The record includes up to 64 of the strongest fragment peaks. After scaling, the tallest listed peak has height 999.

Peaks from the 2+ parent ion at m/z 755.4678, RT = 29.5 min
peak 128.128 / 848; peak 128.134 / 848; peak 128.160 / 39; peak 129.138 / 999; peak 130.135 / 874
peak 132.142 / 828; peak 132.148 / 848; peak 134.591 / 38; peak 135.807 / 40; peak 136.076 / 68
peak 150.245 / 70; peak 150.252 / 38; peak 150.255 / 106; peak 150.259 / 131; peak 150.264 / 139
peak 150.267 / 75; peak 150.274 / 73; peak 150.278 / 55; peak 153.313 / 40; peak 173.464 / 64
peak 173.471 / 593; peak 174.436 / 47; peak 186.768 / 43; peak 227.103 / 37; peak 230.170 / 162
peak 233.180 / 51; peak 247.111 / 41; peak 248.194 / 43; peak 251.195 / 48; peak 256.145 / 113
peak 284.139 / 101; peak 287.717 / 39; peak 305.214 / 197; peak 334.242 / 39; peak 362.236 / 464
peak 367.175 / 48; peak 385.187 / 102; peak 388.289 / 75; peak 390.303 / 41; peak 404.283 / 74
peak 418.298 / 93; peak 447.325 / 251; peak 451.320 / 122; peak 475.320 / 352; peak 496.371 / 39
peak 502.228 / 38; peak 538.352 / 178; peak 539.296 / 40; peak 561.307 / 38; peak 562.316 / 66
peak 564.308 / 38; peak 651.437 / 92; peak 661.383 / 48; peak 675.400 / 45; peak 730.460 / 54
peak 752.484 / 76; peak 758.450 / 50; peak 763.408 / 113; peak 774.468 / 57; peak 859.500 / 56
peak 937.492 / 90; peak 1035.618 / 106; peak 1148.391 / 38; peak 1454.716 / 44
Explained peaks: 451.320: y1 +K(itraq8), 538.352: y2 +S, 651.437: y3 +I, 752.484: y4 +T, 1035.618: y6 +PW, 362.236: b1 +(itraq8)-G, 475.320: b2 +L, 758.450: b4 +PW, 859.500: b5 +T, 334.242: a1, 447.325: a2, 730.460: a4, 305.214: whole tag
Peptide matches:
  (itraq8)-GLPWTISK(itraq8): very high
Theoretical neutral mass: 1508.9176 Da | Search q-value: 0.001 | Observed mass: 1508.921 Da

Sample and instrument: The specimen is from Saccharomyces cerevisiae. The digest was prepared with trypsin. MS2 fragmentation method: HCD.